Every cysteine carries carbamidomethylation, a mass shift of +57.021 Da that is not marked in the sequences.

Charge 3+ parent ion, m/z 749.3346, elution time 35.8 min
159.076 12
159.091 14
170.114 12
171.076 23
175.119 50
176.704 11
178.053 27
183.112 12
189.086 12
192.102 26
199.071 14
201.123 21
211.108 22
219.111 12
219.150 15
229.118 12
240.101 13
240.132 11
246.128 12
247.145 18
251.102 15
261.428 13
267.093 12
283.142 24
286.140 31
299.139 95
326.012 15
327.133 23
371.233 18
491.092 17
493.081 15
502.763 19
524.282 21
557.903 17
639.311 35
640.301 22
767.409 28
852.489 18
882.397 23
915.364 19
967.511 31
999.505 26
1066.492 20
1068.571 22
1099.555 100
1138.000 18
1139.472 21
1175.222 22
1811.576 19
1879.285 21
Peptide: YYTSQSGDEM(+15.99)TSLKDYVSR - 90%
Modified residues: oxidation on M10; Molecular formula: C95H144N24O37S; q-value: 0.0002; Source protein: Histidine kinase/HSP90-like ATPase domain-containing protein (RRG08_042618, A0AAE0XPY7); Protein positions: 457-475; Protein's organism: Elysia crispata; Order not shown by the fragments: T3-M10, S12-L13, Y16-S18
Assignments: {"y1+": 175.119, "y4+": 524.282, "y5+": 639.311, "y6+": 767.409, "y8+": 967.511, "y9+": 1068.571, "b2+": 327.133, "a2+": 299.139}

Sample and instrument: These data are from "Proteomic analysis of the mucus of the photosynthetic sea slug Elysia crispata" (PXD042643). Taxon: Elysia crispata. Conditions of this sample: material: mucus; time: adult. Cleaved with trypsin. These are HCD spectra acquired on Q Exactive.